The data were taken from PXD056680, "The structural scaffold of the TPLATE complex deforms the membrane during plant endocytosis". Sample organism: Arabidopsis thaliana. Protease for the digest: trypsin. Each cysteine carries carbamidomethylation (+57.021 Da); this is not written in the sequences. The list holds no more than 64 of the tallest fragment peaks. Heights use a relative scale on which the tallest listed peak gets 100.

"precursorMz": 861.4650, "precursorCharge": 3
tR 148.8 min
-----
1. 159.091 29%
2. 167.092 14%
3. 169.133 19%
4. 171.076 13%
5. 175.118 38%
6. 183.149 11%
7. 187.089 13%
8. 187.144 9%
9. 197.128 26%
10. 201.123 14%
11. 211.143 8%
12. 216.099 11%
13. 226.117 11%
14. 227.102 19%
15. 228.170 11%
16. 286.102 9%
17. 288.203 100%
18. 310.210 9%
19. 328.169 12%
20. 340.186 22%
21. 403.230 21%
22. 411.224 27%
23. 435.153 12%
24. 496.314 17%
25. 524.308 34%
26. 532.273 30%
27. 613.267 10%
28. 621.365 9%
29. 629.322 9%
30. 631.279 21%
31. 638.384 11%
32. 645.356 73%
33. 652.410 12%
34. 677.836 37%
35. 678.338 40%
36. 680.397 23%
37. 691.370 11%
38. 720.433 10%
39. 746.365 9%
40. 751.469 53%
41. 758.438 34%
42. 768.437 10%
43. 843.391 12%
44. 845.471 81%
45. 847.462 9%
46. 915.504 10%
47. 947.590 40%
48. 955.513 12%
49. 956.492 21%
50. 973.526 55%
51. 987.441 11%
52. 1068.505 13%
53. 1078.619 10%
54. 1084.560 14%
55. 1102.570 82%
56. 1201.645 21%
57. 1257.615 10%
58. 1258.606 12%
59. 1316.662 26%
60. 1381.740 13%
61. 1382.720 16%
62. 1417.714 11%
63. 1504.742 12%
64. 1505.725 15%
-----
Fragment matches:
169.133 → internal PV-CO
175.118 → y1
197.128 → internal PV
201.123 → internal SI
211.143 → b2-NH3
216.099 → internal QS
227.102 → internal PE
228.170 → b2
288.203 → y2
310.210 → internal LPV
328.169 → internal PVM
340.186 → internal PEL
403.230 → y3
411.224 → internal PELA
435.153 → internal MSTD
524.308 → internal PELAL
532.273 → y4
621.365 → b6-NH3
631.279 → internal PVMSTD
638.384 → b6
645.356 → y5
691.370 → b13++
751.469 → b7
758.438 → y6
845.471 → y7
947.590 → b9
955.513 → y8-H2O
956.492 → y8-NH3
973.526 → y8
1078.619 → b10
1084.560 → y9-H2O
1102.570 → y9
1201.645 → y10
1316.662 → y11
1381.740 → b13
1417.714 → y12
1504.742 → y13
Candidates, best first:
* VKPELALPVMSTDVEQSILEDLR	0.99
Molecular formula: C113H192N28O38S
Theoretical neutral mass: 2581.3673 Da
Bonds covered: 17 of 22
Measured neutral mass: 2581.373 Da
Residues the ladder does not order: V1-K2, P3-A6, P8-V9